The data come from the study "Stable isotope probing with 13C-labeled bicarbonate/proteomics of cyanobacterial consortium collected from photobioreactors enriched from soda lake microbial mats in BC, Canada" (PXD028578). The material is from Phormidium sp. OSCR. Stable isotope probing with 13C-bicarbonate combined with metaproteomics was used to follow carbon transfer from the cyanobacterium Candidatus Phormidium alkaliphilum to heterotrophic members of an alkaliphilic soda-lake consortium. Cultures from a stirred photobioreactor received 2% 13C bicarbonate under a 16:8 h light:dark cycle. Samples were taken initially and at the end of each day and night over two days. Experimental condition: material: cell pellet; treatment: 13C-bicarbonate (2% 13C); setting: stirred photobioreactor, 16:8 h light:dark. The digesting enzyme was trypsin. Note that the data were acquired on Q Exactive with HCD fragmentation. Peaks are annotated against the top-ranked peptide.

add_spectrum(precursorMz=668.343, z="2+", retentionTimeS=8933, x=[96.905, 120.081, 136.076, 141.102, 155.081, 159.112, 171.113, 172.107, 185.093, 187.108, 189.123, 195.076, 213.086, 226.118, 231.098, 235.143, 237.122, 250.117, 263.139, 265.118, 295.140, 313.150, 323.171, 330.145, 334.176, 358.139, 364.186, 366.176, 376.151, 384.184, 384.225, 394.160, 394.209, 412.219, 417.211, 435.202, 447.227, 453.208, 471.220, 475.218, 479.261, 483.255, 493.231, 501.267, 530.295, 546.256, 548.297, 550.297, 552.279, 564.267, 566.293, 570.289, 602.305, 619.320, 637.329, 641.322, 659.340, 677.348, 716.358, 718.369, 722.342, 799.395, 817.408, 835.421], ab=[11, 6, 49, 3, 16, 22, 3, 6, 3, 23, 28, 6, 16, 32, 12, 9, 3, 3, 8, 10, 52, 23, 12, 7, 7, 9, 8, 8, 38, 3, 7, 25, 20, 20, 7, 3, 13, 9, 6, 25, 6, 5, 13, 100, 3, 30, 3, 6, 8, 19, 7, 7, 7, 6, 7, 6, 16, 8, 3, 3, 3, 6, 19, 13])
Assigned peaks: 189.123 = y(2) +VA, 501.267 = y(6), 659.340 = y(8) +GT, 231.098 = b(2) +ET, 394.160 = b(3) +Y, 493.231 = b(4) +V, 564.267 = b(5) +A, 677.348 = b(6) +L, 835.421 = b(8) +GT, 171.113 = y(2)-H2O, 483.255 = y(6)-H2O, 641.322 = y(8)-H2O, 213.086 = b(2)-H2O, 376.151 = b(3)-H2O, 475.218 = b(4)-H2O, 546.256 = b(5)-H2O, 716.358 = b(7)-H2O, 817.408 = b(8)-H2O, 155.081 = internal PG, 159.112 = internal SV-CO, 187.108 = internal SV, 226.118 = internal PGA, 235.143 = internal YV-CO, 237.122 = internal TY-CO, 263.139 = internal YV, 265.118 = internal TY, 313.150 = internal GTPG, 334.176 = internal YVA, 364.186 = internal TYV, 412.219 = internal PGASV, 136.076 = imm(Y)
Best candidate: ETYVALGTPGASVA
Probability correct: 0.99
Mods: none
Intensity explained: 70%
Cleavages seen: 7 of 13
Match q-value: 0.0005
Precursor neutral mass: 1334.671 Da
Order not fixed by the main ion series: E1-T2, G7-T8, P9-S12, V13-A14